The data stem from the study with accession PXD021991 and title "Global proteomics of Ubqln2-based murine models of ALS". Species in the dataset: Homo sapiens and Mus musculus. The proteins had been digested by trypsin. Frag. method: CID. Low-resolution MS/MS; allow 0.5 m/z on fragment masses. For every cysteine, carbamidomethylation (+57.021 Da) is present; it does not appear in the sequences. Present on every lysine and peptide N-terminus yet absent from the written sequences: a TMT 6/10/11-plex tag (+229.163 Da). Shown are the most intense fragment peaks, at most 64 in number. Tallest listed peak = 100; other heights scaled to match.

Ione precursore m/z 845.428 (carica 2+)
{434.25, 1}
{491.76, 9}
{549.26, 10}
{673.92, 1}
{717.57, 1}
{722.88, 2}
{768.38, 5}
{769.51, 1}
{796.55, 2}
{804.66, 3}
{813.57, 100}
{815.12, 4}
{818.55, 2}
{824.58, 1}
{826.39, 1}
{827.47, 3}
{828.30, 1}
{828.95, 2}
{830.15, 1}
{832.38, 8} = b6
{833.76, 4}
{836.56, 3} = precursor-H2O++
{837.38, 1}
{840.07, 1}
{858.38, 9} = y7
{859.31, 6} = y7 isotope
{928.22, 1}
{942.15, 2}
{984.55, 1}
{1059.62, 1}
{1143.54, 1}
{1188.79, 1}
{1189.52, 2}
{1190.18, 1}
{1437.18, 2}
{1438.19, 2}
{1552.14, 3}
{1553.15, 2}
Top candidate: GM[Oxidation]LGIDGFTNYTR [0.90]
Calculated mass: 1688.8395 Da; Intensity explained: 12%; Bond coverage: 1 of 12; From protein: 1-phosphatidylinositol 4,5-bisphosphate phosphodiesterase eta-2 (Plch2, A2AP18); Position in protein: 372-384; Taxon: Mus musculus; Neutral mass: 1688.841 Da; Order not fixed by the main ion series: G1-D6, G7-R13